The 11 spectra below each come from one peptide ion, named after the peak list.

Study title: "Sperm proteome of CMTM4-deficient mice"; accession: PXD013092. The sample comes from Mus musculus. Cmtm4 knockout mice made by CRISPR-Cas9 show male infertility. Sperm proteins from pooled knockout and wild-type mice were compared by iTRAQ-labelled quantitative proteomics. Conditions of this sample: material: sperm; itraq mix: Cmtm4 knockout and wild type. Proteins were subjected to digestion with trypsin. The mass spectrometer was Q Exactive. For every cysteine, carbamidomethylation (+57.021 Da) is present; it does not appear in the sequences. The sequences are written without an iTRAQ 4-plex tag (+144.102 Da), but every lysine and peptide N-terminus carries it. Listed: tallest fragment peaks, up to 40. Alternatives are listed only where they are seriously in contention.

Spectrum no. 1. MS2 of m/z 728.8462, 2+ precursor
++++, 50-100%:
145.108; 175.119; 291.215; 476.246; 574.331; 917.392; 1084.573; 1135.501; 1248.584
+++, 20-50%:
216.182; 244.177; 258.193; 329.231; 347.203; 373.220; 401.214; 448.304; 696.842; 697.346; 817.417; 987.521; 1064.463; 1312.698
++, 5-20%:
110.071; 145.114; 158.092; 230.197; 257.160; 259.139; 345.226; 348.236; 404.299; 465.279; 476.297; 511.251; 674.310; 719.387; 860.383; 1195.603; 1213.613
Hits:
- IAFGGEM(ox)DEATR - 0.99
Error: -0.5 ppm; Measured neutral mass: 1455.678 Da; Residues the ladder does not order: G4-E6, M7-D8, A10-T11
Peak annotations: whole tag at 145.108, y1-NH3 at 158.092, y1 at 175.119, a1 at 230.197, b1 at 258.193, y2-NH3 at 259.139, b2 at 329.231, y3 at 347.203, a3 at 448.304, y4 at 476.246, b3 at 476.297, y6-CH4SO at 674.310, precursor-CH4SO 2+ at 696.842, precursor-CH4SO 2+ isotope at 697.346, b6 at 719.387, y9-CH4SO at 917.392, y10-CH4SO at 1064.463, y11-CH4SO at 1135.501

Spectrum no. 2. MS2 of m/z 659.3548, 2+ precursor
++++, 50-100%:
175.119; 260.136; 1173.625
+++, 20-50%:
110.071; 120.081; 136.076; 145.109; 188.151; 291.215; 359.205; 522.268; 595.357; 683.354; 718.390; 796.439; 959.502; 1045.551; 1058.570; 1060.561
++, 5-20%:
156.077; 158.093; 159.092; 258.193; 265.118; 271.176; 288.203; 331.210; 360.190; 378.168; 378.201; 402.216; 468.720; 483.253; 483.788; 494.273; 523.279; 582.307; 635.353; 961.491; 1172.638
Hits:
- DVYLTYMLR - 0.99
Error: +2.3 ppm; Measured neutral mass: 1316.695 Da; Residues the ladder does not order: Y6-M7
Peak annotations: imm(Y) at 136.076, whole tag at 145.109, y1-NH3 at 158.093, y1 at 175.119, b1 at 260.136, internal TY at 265.118, y2-NH3 at 271.176, y2 at 288.203, a2 at 331.210, b2 at 359.205, internal YLT-H2O at 360.190, internal YLT at 378.201, y3-NH3 at 402.216, a3 at 494.273, b3 at 522.268, y4 at 582.307, b4 at 635.353, y5 at 683.354, b5-H2O at 718.390, y6 at 796.439, y7 at 959.502, y8 at 1058.570

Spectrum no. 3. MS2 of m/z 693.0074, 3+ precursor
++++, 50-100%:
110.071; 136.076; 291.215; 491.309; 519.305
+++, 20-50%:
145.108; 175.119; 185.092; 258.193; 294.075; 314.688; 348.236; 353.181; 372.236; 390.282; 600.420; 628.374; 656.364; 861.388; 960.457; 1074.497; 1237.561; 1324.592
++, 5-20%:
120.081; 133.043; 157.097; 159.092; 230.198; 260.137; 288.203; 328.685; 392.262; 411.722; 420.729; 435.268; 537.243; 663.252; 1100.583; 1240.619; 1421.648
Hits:
- LNFHPSYNVNRPSICD - 0.99
Error: +1.7 ppm; From protein: Piercer of microtubule wall 1 protein (Pierce1, Q5BN45); Measured neutral mass: 2076.000 Da; Residues the ladder does not order: N10-I14, C15-D16
Peak annotations: imm(H) at 110.071, imm(F) at 120.081, imm(C(cam)) at 133.043, imm(Y) at 136.076, whole tag at 145.108, internal PS-CO at 157.097, internal PS at 185.092, a1 at 230.198, b1 at 258.193, y2 at 294.075, b4 2+ at 328.685, b2 at 372.236, b6-H2O 2+ at 411.722, b6 2+ at 420.729, a3 at 491.309, b3 at 519.305, b4 at 656.364, y7 at 861.388, y8 at 960.457, y9 at 1074.497, y10 at 1237.561, y11 at 1324.592, y12 at 1421.648

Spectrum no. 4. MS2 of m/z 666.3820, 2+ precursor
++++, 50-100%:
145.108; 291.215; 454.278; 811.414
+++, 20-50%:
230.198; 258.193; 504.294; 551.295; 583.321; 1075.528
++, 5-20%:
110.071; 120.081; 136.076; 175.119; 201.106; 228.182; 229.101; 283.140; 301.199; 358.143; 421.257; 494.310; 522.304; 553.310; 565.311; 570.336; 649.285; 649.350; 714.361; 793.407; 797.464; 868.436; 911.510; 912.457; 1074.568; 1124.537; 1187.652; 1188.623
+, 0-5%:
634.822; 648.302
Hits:
- IYNNIPANLR - 0.99
Error: +1.1 ppm; From protein: ATP-dependent clpX-like chaperone, mitochondrial (Clpx, Q9JHS4); Measured neutral mass: 1330.749 Da; Residues the ladder does not order: N4-I5, P6-L9
Peak annotations: imm(Y) at 136.076, whole tag at 145.108, y1 at 175.119, a1 at 230.198, b1 at 258.193, b2 at 421.257, y5-NH3 at 553.310, y5 at 570.336, y7 at 797.464, y8 at 911.510, y9 at 1074.568

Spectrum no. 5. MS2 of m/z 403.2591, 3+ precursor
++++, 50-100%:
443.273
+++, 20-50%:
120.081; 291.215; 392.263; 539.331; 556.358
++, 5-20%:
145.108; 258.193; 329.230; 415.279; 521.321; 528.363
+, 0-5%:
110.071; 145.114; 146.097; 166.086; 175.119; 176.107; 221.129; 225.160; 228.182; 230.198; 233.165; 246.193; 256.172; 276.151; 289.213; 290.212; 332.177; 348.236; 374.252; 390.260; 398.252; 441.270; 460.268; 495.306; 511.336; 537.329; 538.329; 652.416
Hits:
- LANILFTK - 0.99
Error: -2.1 ppm; Measured neutral mass: 1206.755 Da; Residues the ladder does not order: none
Peak annotations: imm(F) at 120.081, whole tag at 145.108, a1 at 230.198, b1 at 258.193, y1 at 291.215, b2 at 329.230, y2-H2O at 374.252, y2 at 392.263, a3 at 415.279, b3 at 443.273, y3-H2O at 521.321, a4 at 528.363, y3 at 539.331, b4 at 556.358, y4 at 652.416

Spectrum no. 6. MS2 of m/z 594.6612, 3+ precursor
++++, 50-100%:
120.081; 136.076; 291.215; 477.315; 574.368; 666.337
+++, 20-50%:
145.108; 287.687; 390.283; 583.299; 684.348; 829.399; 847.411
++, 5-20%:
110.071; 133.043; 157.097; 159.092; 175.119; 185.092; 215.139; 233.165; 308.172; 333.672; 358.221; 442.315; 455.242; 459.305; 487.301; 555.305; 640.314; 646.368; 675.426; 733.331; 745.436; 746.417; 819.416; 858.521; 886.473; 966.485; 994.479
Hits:
- YFQTYFLTPSVK - 0.99
Error: -1.4 ppm; From protein: Guanine nucleotide-binding protein-like 1 (Gnl1, P36916); Measured neutral mass: 1780.962 Da; Residues the ladder does not order: L7-T8
Peak annotations: imm(F) at 120.081, imm(Y) at 136.076, whole tag at 145.108, internal PS-CO at 157.097, internal PS at 185.092, internal LT at 215.139, y4 2+ at 287.687, y1 at 291.215, b1 at 308.172, y2 at 390.283, b2 at 455.242, y3-H2O at 459.305, y3 at 477.315, a3 at 555.305, y4 at 574.368, b3 at 583.299, b4-H2O at 666.337, b4 at 684.348, a5 at 819.416, b5-H2O at 829.399, b5 at 847.411, a6 at 966.485, b6 at 994.479

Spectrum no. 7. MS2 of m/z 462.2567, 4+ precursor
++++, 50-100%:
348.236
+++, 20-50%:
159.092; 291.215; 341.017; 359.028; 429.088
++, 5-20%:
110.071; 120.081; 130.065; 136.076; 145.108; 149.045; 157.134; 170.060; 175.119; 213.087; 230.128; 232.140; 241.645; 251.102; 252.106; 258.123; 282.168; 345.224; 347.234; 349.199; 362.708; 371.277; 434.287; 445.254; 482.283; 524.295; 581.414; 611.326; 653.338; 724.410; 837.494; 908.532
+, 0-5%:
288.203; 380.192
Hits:
- HLEEVWALLEHLGR - 0.99
Error: -2.3 ppm; From protein: Maestro heat-like repeat family member 4 (Mroh4, G3X8W1); Measured neutral mass: 1844.998 Da; Residues the ladder does not order: L2-E3, V5-W6
Peak annotations: imm(H) at 110.071, whole tag at 145.108, imm(W) at 159.092, y1 at 175.119, y2 at 232.140, y4 2+ at 241.645, b1 at 282.168, y3 at 345.224, y6 2+ at 362.708, internal LEH at 380.192, y4 at 482.283, b3 at 524.295, y5 at 611.326, b4 at 653.338, y6 at 724.410, y7 at 837.494, y8 at 908.532

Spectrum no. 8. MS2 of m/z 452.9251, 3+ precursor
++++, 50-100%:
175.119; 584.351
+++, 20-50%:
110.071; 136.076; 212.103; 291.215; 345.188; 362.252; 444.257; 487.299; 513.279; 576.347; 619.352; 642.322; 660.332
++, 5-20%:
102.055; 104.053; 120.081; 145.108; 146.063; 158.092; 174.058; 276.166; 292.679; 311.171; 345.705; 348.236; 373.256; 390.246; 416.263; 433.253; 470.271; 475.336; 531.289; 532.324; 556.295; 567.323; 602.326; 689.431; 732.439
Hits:
- AEVSELPNVVR - 0.99
Error: +0.3 ppm; From protein: Glycine--tRNA ligase (Gars1, Q9CZD3); Measured neutral mass: 1355.753 Da; Residues the ladder does not order: A1-E2
Peak annotations: imm(E) at 102.055, whole tag at 145.108, y1-NH3 at 158.092, y1 at 175.119, internal PN at 212.103, y5 2+ at 292.679, internal PNV at 311.171, b2 at 345.188, y3 at 373.256, a3 at 416.263, b3 at 444.257, y4-NH3 at 470.271, y4 at 487.299, b4-H2O at 513.279, b4 at 531.289, y5-NH3 at 567.323, y5 at 584.351, b5-H2O at 642.322, b5 at 660.332

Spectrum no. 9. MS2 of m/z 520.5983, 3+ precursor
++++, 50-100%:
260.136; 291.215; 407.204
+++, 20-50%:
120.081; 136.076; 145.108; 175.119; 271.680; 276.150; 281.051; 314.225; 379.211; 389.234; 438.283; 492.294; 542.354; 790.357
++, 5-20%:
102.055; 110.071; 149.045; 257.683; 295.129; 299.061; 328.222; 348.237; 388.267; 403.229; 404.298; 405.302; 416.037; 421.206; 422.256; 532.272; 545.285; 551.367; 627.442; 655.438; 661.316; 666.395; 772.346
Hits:
- TCNCTLDIFK - 0.90
Error: +0.2 ppm; From protein: Brefeldin A-inhibited guanine nucleotide-exchange protein 1 (Arfgef1, G3X9K3); Measured neutral mass: 1558.773 Da; Residues the ladder does not order: T1-L6
Peak annotations: imm(F) at 120.081, whole tag at 145.108, y1 at 291.215, y2 at 438.283, y3 at 551.367, y4 at 666.395

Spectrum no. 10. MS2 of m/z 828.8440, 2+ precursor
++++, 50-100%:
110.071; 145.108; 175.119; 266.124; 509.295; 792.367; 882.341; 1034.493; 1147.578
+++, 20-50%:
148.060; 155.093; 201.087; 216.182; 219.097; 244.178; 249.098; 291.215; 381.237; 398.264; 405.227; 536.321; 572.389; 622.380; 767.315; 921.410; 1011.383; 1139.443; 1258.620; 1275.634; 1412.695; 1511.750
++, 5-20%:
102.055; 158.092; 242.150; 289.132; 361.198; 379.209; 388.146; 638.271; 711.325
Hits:
- FECGEDEQVAEAE - 0.99
Error: -0.5 ppm; From protein: Elongation factor Ts, mitochondrial (Tsfm, Q9CZR8); Measured neutral mass: 1655.673 Da; Residues the ladder does not order: F1-G4, V9-E11
Peak annotations: imm(E) at 102.055, whole tag at 145.108, y1 at 148.060, y2-H2O at 201.087, y2 at 219.097, b4 at 638.271, b5 at 767.315, b6 at 882.341, b7 at 1011.383, b8 at 1139.443

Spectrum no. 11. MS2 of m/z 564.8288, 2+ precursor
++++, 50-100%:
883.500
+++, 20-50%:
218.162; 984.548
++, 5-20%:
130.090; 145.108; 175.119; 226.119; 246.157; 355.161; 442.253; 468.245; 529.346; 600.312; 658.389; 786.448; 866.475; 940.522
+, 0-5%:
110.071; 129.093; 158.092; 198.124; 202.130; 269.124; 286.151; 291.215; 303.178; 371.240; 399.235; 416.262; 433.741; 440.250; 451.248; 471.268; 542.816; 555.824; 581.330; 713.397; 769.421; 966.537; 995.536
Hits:
- TPQELLQR - 0.99
Error: +0.9 ppm; From protein: Adenylate kinase 9 (Ak9, G3UYQ4); Measured neutral mass: 1127.643 Da; Residues the ladder does not order: none
Peak annotations: whole tag at 145.108, y1-NH3 at 158.092, y1 at 175.119, internal PQ-CO at 198.124, a1 at 218.162, internal PQ at 226.119, b1 at 246.157, y2-NH3 at 286.151, y2 at 303.178, internal PQE at 355.161, y3-NH3 at 399.235, y3 at 416.262, y7-NH3 2+ at 433.741, y7 2+ at 442.253, internal PQEL at 468.245, b3 at 471.268, y4 at 529.346, precursor-H2O 2+ at 555.824, internal PQELL at 581.330, b4 at 600.312, y5 at 658.389, b5 at 713.397, y6-NH3 at 769.421, y6 at 786.448, y7-NH3 at 866.475, y7 at 883.500